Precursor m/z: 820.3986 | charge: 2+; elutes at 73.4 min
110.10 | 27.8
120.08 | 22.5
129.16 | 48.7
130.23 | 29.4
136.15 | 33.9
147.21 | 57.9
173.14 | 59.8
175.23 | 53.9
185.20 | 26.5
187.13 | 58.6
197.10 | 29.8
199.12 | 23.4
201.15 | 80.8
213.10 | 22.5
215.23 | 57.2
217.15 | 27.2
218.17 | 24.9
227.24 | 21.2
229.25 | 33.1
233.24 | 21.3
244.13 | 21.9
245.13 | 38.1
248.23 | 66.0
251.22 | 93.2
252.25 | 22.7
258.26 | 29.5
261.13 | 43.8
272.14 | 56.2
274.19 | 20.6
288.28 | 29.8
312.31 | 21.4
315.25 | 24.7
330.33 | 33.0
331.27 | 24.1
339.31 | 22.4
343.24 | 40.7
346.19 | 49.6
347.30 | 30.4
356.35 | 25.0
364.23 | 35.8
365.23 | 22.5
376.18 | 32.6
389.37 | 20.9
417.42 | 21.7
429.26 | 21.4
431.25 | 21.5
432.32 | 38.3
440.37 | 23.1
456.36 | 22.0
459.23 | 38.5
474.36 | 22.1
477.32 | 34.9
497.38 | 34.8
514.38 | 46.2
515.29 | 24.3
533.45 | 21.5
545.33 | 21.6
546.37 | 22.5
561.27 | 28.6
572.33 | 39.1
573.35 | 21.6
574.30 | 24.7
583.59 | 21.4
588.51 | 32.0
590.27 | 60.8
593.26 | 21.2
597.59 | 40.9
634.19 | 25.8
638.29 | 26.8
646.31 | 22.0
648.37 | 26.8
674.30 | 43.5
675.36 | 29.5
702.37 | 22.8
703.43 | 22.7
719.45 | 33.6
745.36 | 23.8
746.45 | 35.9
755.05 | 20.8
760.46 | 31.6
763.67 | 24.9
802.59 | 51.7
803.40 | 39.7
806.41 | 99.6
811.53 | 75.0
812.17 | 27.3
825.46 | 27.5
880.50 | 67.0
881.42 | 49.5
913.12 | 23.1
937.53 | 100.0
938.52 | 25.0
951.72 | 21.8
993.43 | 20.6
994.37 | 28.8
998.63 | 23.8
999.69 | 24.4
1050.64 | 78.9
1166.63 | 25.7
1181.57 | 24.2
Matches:
  ITDEMLMSASETLAK, 99%
Formula: C68H118N16O26S2
Precursor error: -1.1 ppm
Explained intensity: 31%
Backbone bonds with an ion: 13 of 14
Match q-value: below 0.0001
Measured neutral mass: 1638.783 Da
Order not fixed by the main ion series: I1-T2
Fragment ions:
* 129.16 = y1-18
* 147.21 = y1
* 187.13 = a2
* 197.10 = b2-18
* 215.23 = b2
* 218.17 = y2
* 312.31 = b3-18
* 330.33 = b3
* 331.27 = y3
* 431.25 = a4
* 432.32 = y4
* 459.23 = b4
* 561.27 = y5
* 572.33 = b5-18
* 590.27 = b5
* 648.37 = y6
* 703.43 = b6
* 719.45 = y7
* 806.41 = y8
* 811.53 = p-18^2
* 937.53 = y9
* 938.52 = y9 isotope
* 1050.64 = y10
* 1181.57 = y11

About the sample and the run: The sample was taken from Salmonella phage SPN3US. The sample: material: cells; medium: M9CA medium with glucose. Proteolytic enzyme: trypsin. Instrument = Orbitrap Fusion Lumos. Fragment masses are of low resolution, good to about 0.5 m/z.